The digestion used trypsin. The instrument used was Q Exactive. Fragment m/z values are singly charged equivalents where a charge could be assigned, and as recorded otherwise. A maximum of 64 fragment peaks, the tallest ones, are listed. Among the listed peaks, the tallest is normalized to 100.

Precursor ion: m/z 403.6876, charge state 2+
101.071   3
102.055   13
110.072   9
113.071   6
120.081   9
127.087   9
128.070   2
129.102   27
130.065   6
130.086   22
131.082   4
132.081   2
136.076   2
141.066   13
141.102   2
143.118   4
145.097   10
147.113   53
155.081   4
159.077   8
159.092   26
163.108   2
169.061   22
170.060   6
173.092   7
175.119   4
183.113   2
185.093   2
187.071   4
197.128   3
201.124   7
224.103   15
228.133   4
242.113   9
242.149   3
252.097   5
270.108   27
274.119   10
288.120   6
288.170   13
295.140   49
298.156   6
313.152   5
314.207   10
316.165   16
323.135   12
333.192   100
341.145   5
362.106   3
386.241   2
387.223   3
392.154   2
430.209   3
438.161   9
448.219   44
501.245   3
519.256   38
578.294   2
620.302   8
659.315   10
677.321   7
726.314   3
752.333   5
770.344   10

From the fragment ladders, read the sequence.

The neutral mass calculated from the precursor m/z 403.6876 and charge 2+ is 805.361 Da.

From a start of water plus a proton (19.018), the y ions read from the C-terminal end:
y1 147.113: +128.095 = K
y2 333.192: +186.079 = W
y3 448.219: +115.027 = D
y4 519.256: +71.037 = A
y5 620.302: +101.046 = T
y6 677.321: +57.019 = G
Last y ion to MH+: 129.05 = E

b series, read from the N-terminus, starting from a proton (1.007):
b? 187.071: +186.064 = a gap that fits W, or A + D, or E + G (order open)
b? 288.120: +101.049 = T

Calculated mass 805.361 Da; matched peptide EGTADWK.

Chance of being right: 99%
What each peak is:
147.113  y1
333.192  y2
448.219  y3
519.256  y4
620.302  y5
677.321  y6
187.071  b2
288.120  b3
129.102  y1-H2O
130.086  y1-NH3
316.165  y2-NH3
430.209  y3-H2O
501.245  y4-H2O
659.315  y6-H2O
169.061  b2-H2O
270.108  b3-H2O
341.145  b4-H2O
102.055  a1
159.077  a2
145.097  internal TA-CO
155.081  internal TA-H2O
173.092  internal TA
159.092  immonium W